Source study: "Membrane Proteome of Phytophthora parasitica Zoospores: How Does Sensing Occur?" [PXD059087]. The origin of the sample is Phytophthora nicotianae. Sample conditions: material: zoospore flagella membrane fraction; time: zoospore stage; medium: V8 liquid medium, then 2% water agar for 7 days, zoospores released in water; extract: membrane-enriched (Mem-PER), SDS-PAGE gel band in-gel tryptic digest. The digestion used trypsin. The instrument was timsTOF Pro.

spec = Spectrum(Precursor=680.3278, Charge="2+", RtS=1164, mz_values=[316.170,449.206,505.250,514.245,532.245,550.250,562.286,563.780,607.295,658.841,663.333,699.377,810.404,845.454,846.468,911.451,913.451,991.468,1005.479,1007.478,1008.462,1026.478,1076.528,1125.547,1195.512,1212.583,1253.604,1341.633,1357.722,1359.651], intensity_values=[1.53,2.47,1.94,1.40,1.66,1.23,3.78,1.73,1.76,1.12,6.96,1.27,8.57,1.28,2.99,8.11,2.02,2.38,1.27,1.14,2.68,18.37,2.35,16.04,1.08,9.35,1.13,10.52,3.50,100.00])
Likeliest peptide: FSVDTFTGDDKK
Confidence: confident
PTMs: none
Explained intensity: 82%
Order taken from the database: G8-K12
Annotation:
b3-H2O+	316.170
b4+	449.206
b5-H2O+	532.245
b5+	550.250
y5+	562.286
y6+	663.333
y7+	810.404
y8+	911.451
y9-H2O+	1008.462
y9+	1026.478
y10+	1125.547
y11+	1212.583
precursor+	1359.651